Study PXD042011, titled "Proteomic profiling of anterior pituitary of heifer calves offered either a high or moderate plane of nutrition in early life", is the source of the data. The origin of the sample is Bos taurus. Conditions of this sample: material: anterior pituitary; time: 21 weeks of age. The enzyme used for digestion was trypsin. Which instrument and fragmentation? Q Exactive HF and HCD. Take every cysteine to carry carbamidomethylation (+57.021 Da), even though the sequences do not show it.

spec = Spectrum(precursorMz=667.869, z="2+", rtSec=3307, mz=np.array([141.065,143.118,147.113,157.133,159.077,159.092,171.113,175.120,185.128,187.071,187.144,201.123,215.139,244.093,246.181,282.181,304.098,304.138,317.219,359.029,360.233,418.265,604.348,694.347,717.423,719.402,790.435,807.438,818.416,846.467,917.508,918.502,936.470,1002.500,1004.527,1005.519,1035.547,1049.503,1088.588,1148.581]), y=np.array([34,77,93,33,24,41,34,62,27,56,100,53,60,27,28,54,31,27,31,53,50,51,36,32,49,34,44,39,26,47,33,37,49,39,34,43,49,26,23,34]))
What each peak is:
175.120,y1
694.347,y5
807.438,y6
936.470,y7
1035.547,y8
201.123,b2
282.181,b3-H2O
Peptide candidates:
- ISVVELEDFKR	99%
Chemical formula: C60H99N15O19; Monoisotopic mass: 1333.7242 Da; Explained intensity: 20%; Backbone bonds with an ion: 6 of 10; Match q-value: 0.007; Protein: Asporin (ASPN, Q3ZBN5); Protein positions: 243-253
Likely co-fragmented peptide: ADGSSAELWTGLK (2+, m/z 667.83): y1 147.113, b2 187.071, b3 244.093, y3 317.219, y4 418.265, y5 604.348, y7 846.467, y8 917.508